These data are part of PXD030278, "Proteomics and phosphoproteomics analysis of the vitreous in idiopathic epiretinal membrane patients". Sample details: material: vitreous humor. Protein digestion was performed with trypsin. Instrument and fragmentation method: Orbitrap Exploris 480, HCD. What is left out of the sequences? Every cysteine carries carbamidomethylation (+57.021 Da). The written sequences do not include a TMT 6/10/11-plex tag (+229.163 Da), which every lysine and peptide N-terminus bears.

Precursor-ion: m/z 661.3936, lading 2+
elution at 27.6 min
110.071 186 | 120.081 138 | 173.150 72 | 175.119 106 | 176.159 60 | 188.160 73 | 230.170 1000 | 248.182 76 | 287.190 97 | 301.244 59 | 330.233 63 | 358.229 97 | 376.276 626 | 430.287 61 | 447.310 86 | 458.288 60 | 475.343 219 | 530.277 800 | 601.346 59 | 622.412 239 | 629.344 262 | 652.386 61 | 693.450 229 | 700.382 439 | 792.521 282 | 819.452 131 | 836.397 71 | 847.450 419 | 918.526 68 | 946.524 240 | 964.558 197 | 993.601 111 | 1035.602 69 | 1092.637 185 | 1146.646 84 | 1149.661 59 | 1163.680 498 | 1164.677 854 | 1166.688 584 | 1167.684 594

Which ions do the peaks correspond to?
120.081 -> imm. F, 230.170 -> whole tag, 287.190 -> b1, 330.233 -> a2, 358.229 -> b2, 376.276 -> y1, 475.343 -> y2, 530.277 -> b4, 601.346 -> a5, 622.412 -> y3, 629.344 -> b5, 652.386 -> p-H2O++, 693.450 -> y4, 700.382 -> b6, 792.521 -> y5, 819.452 -> a7, 847.450 -> b7, 918.526 -> a8, 946.524 -> b8, 964.558 -> y7, 1035.602 -> y8

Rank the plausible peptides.
GAGDVAFVK
Chance of being right: 90%

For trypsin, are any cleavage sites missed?
No missed sites.

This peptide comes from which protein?
Melanotransferrin (MELTF, P08582), residues 220 to 228 (not unique: other genes encoding it, 2).

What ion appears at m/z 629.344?
m/z 629.344: b5, the first 5 residues (GAGDV), charge 1+.